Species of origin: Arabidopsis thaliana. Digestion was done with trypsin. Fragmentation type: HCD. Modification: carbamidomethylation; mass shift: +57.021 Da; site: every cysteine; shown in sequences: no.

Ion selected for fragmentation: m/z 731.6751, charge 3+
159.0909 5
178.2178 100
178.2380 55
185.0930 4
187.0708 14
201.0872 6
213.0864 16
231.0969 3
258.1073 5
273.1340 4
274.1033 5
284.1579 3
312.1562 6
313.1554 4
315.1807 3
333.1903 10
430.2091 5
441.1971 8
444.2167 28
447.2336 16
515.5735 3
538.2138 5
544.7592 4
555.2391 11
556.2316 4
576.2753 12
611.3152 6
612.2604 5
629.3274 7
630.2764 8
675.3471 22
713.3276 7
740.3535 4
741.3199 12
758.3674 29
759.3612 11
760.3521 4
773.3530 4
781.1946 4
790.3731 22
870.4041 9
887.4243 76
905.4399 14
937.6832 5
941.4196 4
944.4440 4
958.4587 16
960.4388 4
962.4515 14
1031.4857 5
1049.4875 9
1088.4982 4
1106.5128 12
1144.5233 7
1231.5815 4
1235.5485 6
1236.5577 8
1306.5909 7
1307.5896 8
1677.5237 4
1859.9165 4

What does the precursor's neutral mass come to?
2192.003 Da, where the mass equals 3 times (m/z − 1.00728).

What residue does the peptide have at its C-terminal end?
K = lysine.

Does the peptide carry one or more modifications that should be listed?
Nope.

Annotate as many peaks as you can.
159.0909 = W immonium, 185.0930 = internal PD-CO, 187.0708 = internal GE, 201.0872 = internal EA, 213.0864 = internal PD, 231.0969 = internal TE, 258.1073 = internal GEA, 274.1033 = internal SGE, 312.1562 = internal PDV, 315.1807 = y2-H2O, 333.1903 = y2, 430.2091 = y3-NH3, 441.1971 = internal PDVE, 444.2167 = y7++, 447.2336 = y3, 544.7592 = b12-H2O++, 555.2391 = internal PDVEN, 576.2753 = y4, 611.3152 = b7-H2O, 629.3274 = b7, 675.3471 = y5, 740.3535 = b8-H2O, 741.3199 = internal PDVENW, 758.3674 = b8, 773.3530 = y6-NH3, 790.3731 = y6, 870.4041 = y7-NH3, 887.4243 = y7, 905.4399 = b9, 941.4196 = y8-NH3, 944.4440 = b10-H2O, 958.4587 = y8, 962.4515 = b10, 1031.4857 = b11-H2O, 1049.4875 = b11, 1088.4982 = b12-H2O, 1106.5128 = b12, 1144.5233 = y10, 1235.5485 = b13, 1236.5577 = b13 isotope, 1306.5909 = b14, 1307.5896 = b14 isotope

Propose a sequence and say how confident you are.
KPGSGTTEFGSGEAPDVENWK (0.99)

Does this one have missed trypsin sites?
Zero missed sites.

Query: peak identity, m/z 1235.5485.
The peak at m/z 1235.5485 comes from b13, that is, the first 13 residues (KPGSGTTEFGSGE), charge 1+.